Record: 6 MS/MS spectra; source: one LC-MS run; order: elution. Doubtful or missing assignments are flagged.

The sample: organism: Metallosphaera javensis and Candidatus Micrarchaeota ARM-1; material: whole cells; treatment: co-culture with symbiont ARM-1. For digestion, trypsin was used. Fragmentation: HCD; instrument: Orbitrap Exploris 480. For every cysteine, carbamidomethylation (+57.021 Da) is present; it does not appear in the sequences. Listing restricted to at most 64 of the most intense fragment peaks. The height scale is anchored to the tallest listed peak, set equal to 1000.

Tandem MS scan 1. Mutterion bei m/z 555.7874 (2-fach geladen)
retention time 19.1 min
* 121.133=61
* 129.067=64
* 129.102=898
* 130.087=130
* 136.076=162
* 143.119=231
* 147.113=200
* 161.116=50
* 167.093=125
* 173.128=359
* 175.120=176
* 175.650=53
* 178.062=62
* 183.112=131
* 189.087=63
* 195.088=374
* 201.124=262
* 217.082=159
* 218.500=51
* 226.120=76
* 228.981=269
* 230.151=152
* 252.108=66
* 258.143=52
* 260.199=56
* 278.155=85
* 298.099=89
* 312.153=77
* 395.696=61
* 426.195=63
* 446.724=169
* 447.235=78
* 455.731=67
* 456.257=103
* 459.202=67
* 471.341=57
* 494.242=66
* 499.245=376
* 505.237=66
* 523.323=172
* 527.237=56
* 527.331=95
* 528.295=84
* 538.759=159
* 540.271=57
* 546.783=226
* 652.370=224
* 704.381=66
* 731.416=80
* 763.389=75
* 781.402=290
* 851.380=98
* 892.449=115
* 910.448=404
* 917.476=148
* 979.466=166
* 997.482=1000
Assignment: ISEEESK(me)FK (0.85)
Modified residues: methylation on K7
Calculated mass: 1109.5605 Da
Intensity explained: 63%
Precursor neutral mass: 1109.560 Da
Explained peaks:
ion	m/z
y1-H2O	129.102
y1-NH3	130.087
y1	147.113
a2	173.128
b2-H2O	183.112
int SE-CO	189.087
b2	201.124
int SE	217.082
int SK(me)	230.151
b3-H2O	312.153
y7-H2O^2+	446.724
y7^2+	455.731
b4	459.202
y8^2+	499.245
y4	523.323
p-H2O^2+	546.783
y5	652.370
y6-H2O	763.389
y6	781.402
y7-H2O	892.449
y7	910.448
y8-H2O	979.466
y8	997.482

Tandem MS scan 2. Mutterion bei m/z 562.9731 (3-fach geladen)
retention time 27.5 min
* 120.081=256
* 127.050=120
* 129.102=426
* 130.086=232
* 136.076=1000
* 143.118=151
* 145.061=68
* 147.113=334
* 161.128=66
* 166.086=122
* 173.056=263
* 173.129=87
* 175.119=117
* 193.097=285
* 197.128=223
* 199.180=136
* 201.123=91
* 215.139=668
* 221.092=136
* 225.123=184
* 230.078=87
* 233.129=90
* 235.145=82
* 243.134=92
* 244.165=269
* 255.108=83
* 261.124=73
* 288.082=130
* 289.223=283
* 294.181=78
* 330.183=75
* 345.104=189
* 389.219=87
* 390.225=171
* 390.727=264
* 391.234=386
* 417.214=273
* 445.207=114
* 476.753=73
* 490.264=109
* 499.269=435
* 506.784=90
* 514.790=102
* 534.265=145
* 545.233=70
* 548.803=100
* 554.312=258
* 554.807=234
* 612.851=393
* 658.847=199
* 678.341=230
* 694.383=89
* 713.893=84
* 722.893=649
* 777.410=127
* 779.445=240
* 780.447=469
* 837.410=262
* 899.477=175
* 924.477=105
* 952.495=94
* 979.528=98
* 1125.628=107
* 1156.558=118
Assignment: ELGYVPPREELDK(me)K (0.85)
Modified residues: methylation on K13
Calculated mass: 1685.8988 Da
Intensity explained: 44%
Precursor neutral mass: 1685.897 Da
Explained peaks:
ion	m/z
y1-H2O	129.102
y1-NH3	130.086
imm(Y)	136.076
y1	147.113
a2	215.139
b2-H2O	225.123
b2	243.134
y2	289.223
int VPP	294.181
int GYVP	417.214
b4-H2O	445.207
y8^2+	514.790
y9-H2O^2+	554.312
y9-NH3^2+	554.807
y10^2+	612.851
y11^2+	694.383
y12-H2O^2+	713.893
y12^2+	722.893
y9	1125.628

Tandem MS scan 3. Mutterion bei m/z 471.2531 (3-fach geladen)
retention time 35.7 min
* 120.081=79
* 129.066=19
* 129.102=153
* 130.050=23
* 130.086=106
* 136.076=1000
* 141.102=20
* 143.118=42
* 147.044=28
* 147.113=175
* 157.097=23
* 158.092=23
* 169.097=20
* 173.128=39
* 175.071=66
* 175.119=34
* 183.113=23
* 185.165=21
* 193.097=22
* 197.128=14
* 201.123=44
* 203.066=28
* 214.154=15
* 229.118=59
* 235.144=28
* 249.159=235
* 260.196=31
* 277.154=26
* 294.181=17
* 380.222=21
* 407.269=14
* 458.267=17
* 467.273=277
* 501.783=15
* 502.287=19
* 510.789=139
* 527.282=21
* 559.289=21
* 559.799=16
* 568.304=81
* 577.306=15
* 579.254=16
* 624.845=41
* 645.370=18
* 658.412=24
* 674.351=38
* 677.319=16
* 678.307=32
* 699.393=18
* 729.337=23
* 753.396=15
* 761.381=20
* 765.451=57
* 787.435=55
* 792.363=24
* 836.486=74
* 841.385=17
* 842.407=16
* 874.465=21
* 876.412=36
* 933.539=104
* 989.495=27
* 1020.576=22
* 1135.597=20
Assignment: YLDSPASK(me)EFLK (0.65); alternatively YLDSPASKE(me)FLK (0.20)
Localization is not certain.
Precursor neutral mass: 1410.737 Da
Explained peaks, taking the likeliest candidate:
ion	m/z
imm(F)	120.081
y1-H2O	129.102
y1-NH3	130.086
imm(Y)	136.076
int PA-CO	141.102
y1	147.113
int PA	169.097
int DS-CO	175.071
int LD-CO	201.123
int DS	203.066
int LD	229.118
a2	249.159
y2	260.196
b2	277.154
y3	407.269
y8-H2O^2+	458.267
y8^2+	467.273
y9-H2O^2+	501.783
y9-H2O^2+ iso1	502.287
y9^2+	510.789
int PASK(me)E	527.282
y10^2+	568.304
y11^2+	624.845
int PASK(me)EF	674.351
y6	765.451
y7	836.486
y8	933.539
y9	1020.576
y10	1135.597

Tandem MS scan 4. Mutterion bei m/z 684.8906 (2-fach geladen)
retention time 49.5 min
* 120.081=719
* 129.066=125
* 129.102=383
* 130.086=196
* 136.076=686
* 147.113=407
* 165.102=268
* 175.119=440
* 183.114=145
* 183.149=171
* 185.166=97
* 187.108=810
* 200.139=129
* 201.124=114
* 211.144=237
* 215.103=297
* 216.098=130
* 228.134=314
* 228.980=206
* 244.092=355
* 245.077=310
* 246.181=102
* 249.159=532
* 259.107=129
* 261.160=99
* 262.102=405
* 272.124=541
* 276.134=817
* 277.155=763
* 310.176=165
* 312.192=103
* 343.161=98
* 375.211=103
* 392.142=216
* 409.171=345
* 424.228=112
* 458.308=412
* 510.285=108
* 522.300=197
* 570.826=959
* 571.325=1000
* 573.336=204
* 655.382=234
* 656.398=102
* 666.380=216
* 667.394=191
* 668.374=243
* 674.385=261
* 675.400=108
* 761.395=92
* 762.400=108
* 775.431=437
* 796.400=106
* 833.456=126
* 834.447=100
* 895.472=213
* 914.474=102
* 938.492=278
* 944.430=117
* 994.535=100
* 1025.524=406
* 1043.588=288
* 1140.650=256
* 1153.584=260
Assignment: INPPLNTICVVK selected as M+1 (0.80)
Precursor neutral mass: 1367.767 Da (M+1 peak)
Explained peaks:
ion	m/z
y1-H2O	129.102
y1-NH3	130.086
y1	147.113
a2	200.139
b2	228.134
y2	246.181
y9^2+	522.300
y10^2+	570.826
y10^2+ iso1	571.325
y7	833.456
y9	1043.588
y10	1140.650

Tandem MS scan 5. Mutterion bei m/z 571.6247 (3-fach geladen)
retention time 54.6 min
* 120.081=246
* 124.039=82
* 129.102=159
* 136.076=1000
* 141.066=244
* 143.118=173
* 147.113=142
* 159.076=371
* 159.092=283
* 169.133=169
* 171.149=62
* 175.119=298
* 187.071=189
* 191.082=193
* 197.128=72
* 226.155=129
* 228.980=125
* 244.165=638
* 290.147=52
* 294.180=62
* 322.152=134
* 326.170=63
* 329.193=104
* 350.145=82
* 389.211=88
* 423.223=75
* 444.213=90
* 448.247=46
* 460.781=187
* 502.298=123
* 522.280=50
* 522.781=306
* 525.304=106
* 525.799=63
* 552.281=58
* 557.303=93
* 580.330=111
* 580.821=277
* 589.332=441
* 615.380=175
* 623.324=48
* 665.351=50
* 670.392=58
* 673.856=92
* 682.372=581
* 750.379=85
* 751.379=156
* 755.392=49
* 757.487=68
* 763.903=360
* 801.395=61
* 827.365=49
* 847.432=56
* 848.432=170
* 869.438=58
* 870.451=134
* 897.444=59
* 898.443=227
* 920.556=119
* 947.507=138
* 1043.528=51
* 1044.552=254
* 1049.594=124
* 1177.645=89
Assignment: none found
Precursor neutral mass: 1711.852 Da

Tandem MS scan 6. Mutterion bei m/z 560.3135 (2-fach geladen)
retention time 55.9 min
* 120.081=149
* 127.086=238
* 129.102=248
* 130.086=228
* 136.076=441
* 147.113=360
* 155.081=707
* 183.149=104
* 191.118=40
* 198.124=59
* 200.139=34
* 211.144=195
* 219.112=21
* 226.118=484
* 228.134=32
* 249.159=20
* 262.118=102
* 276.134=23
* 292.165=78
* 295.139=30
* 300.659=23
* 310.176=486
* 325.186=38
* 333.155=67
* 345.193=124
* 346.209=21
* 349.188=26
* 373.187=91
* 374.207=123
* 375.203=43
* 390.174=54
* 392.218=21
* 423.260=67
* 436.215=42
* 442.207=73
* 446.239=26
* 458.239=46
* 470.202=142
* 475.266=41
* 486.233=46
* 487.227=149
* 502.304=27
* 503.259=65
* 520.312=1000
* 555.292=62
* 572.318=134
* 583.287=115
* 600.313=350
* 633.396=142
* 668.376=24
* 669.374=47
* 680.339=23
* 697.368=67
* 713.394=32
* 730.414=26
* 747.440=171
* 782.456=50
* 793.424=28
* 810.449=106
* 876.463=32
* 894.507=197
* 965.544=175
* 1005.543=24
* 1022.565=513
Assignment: PGAFNLPLYK (0.99)
Modified residues: none
Calculated mass: 1118.6124 Da
Intensity explained: 93%
Precursor neutral mass: 1118.612 Da
Cleavage: one end was not made by the enzyme
Explained peaks:
ion	m/z
imm(F)	120.081
a2	127.086
y1-H2O	129.102
y1-NH3	130.086
imm(Y)	136.076
y1	147.113
b2	155.081
int LP-CO	183.149
int AF-CO	191.118
a3	198.124
int NL-CO	200.139
int LP	211.144
int AF	219.112
b3	226.118
int NL	228.134
int FN	262.118
int GAF	276.134
y2-H2O	292.165
y2	310.176
int NLP	325.186
int AFN	333.155
a4	345.193
b4	373.187
int PLY	374.207
int FNL	375.203
int GAFN	390.174
y3	423.260
int AFNL	446.239
b5-NH3	470.202
b5	487.227
y4-H2O	502.304
y4	520.312
a6	572.318
b6-NH3	583.287
b6	600.313
y5	633.396
a7	669.374
b7-NH3	680.339
b7	697.368
y6-NH3	730.414
y6	747.440
a8	782.456
b8-NH3	793.424
b8	810.449
y7	894.507
y8	965.544
y9-NH3	1005.543
y9	1022.565